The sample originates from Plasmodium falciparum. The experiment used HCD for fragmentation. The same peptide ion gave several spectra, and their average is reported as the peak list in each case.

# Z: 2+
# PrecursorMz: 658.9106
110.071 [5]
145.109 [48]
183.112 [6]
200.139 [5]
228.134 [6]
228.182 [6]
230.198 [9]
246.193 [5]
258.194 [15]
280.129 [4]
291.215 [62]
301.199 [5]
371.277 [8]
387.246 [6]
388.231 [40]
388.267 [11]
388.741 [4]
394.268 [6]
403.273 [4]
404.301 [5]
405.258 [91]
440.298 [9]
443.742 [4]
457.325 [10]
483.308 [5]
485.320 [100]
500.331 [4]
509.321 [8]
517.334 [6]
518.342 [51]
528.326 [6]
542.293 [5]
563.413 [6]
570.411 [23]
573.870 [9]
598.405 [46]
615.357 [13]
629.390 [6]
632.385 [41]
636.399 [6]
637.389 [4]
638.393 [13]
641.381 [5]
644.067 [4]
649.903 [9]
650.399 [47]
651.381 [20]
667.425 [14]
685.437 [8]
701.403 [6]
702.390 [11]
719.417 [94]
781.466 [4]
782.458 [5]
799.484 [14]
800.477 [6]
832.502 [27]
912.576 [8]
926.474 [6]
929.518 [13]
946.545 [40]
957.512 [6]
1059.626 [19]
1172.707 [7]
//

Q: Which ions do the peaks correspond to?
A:
291.215	y1
405.258	y2
518.342	y3
632.385	y4
719.417	y5
832.502	y6
946.545	y7
1059.626	y8
258.194	b1
371.277	b2
485.320	b3
598.405	b4
685.437	b5
799.484	b6
387.246	y2-H2O
388.231	y2-NH3
500.331	y3-H2O
615.357	y4-NH3
701.403	y5-H2O
702.390	y5-NH3
929.518	y7-NH3
667.425	b5-H2O
781.466	b6-H2O
782.458	b6-NH3
230.198	a1
457.325	a3
570.411	a4
649.903	prec-H2O^2+
650.399	prec-NH3^2+
200.139	IN-CO internal
228.134	IN internal
145.109	whole tag
800.477	b6 iso1

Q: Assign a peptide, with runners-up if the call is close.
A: (+144.10)-LINLSNINK(+144.10)
Probability: 0.99

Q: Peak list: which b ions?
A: b1, b2, b3, b4, b5 and b6.